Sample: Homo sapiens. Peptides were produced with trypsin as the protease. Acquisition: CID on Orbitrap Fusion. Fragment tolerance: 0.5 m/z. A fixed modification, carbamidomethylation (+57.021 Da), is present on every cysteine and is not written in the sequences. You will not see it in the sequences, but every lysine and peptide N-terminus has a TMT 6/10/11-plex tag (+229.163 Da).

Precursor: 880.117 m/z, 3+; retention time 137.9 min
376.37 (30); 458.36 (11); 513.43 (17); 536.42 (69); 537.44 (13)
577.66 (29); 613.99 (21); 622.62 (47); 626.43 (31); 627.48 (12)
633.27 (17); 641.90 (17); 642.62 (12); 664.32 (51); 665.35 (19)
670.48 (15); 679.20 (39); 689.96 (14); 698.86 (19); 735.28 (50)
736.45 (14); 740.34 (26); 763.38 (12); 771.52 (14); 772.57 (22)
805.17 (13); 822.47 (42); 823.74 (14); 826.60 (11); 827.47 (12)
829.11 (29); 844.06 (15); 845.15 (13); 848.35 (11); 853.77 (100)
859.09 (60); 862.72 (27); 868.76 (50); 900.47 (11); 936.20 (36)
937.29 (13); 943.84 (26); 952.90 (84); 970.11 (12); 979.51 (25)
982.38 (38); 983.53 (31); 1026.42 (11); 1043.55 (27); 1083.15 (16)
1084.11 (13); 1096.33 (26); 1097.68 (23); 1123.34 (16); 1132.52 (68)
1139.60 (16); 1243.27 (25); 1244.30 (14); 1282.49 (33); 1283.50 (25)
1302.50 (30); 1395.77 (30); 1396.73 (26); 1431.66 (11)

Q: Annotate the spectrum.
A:
376.37	y1 +K
536.42	y2 +C
664.32	y3 +Q
735.28	y4 +A
822.47	y5 +S
936.20	y6 +N
1243.27	y8 +CM[Oxidation]
679.20	y9(2+) +L
829.11	y12(2+) +NGE
513.43	b3 +GII
626.43	b4 +I
740.34	b5 +N
853.77	b6 +L
982.38	b7 +E
577.66	b9(2+) +NG
1282.49	b10 +E
641.90	b10(2+)
1395.77	b11 +L
698.86	b11(2+)
952.90	b15(2+)
1132.52	b18(2+) +AQC
537.44	y2 iso1
627.48	b4 iso1
665.35	y3 iso1
736.45	y4 iso1
937.29	y6 iso1
983.53	b7 iso1
1244.30	y8 iso1
1283.50	b10 iso1
1396.73	b11 iso1

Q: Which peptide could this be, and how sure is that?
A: GIIINLENGELCM[Oxidation]NSAQCK [firm, 99%]

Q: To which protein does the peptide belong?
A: Colipase (CLPS, P04118), residues 23 to 41.

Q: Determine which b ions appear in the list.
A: b3, b4, b5, b6, b7, b9, b10, b11, b15 and b18.

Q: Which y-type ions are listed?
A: y1, y2, y3, y4, y5, y6, y8, y9 and y12.

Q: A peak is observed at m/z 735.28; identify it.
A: m/z 735.28 represents y4, namely the last 4 residues (AQCK), charge 1+.